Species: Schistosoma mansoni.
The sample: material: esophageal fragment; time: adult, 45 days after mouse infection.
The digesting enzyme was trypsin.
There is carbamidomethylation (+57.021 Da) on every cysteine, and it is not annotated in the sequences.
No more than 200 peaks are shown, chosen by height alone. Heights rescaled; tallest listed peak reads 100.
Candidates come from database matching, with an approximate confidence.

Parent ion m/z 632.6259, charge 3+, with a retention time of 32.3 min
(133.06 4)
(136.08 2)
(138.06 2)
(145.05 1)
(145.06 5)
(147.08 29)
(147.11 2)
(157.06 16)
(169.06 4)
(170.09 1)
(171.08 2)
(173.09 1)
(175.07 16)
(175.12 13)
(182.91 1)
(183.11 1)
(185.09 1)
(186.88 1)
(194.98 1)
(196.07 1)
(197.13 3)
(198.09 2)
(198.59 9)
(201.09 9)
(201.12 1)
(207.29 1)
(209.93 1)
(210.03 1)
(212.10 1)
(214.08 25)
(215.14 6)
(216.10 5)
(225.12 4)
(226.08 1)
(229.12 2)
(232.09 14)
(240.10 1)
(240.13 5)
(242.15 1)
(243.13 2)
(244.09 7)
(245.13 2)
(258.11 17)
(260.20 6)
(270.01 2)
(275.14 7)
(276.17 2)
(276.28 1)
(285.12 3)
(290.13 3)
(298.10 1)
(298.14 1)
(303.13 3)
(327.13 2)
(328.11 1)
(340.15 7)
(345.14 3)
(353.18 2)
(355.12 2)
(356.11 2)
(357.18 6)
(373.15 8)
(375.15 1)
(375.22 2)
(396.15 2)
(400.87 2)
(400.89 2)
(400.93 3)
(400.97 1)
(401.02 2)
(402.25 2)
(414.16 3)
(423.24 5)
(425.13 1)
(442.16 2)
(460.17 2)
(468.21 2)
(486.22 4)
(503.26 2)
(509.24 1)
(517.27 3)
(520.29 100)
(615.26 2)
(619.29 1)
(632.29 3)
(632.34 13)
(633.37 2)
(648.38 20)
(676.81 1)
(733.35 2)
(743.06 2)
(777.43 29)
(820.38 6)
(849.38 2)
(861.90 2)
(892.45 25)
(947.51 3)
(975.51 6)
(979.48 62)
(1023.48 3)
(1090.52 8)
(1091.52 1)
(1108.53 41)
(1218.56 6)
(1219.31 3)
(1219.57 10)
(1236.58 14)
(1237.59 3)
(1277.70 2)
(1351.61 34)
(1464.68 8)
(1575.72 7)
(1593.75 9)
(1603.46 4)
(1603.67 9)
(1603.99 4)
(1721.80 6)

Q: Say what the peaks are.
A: 145.06 is internal SG, 147.08 is a2, 157.06 is b2-18, 173.09 is internal AE-28, 175.07 is b2, 175.12 is y1, 198.09 is internal SGA-18, 201.09 is internal AE, 201.12 is internal LD-28, 214.08 is b3-18, 215.14 is internal EL-28, 216.10 is internal SGA, 225.12 is internal EL-18, 229.12 is internal LD, 232.09 is b3, 240.10 is internal QE-18, 243.13 is internal EL, 244.09 is internal DQ, 245.13 is internal PF, 258.11 is internal QE, 275.14 is a4, 276.17 is y2, 285.12 is b4-18, 303.13 is b4, 327.13 is internal QES-18, 345.14 is internal QES, 357.18 is internal LDQ, 414.16 is b5-18, 423.24 is y3, 460.17 is internal DQES, 486.22 is internal ELDQ, 503.26 is y4-17, 520.29 is y4, 648.38 is y5, 777.43 is y6, 892.45 is y7, 979.48 is y8, 1090.52 is y9-18, 1091.52 is y9-18 isotope, 1108.53 is y9, 1219.57 is y10-17, 1236.58 is y10, 1351.61 is y11, 1464.68 is y12, 1575.72 is y13-18, 1593.75 is y13, 1603.67 is b15-17, 1721.80 is y15

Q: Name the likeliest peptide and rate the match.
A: SSGAELDQESDEKPFTR (99%)